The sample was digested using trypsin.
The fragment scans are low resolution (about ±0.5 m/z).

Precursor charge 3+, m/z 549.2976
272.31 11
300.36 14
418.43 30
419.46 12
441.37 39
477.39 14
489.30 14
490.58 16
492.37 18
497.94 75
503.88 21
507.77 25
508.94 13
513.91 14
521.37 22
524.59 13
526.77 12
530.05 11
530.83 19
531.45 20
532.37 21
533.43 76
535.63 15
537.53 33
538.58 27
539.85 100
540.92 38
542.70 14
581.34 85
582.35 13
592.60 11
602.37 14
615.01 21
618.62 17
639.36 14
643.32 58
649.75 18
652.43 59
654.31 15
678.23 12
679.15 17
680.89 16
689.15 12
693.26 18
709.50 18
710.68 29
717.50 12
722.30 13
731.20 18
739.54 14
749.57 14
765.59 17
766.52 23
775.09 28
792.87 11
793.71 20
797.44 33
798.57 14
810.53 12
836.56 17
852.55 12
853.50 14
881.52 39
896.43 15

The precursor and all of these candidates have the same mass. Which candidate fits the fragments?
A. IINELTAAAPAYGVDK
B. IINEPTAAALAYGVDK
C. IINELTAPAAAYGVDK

IINEPTAAALAYGVDK, option B.

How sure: 0.99
Peak annotations: 418.43 = y4, 581.34 = y5 +Y, 652.43 = y6 +A, 765.59 = y7 +L, 836.56 = y8 +A, 710.68 = y14++, 739.54 = b7, 810.53 = b8 +A, 881.52 = b9 +A, 441.37 = b9++, 497.94 = b10++ +L, 533.43 = b11++ +A, 615.01 = b12++ +Y, 643.32 = b13++ +G, 693.26 = b14++ +V, 419.46 = y4 M+1, 582.35 = y5 M+1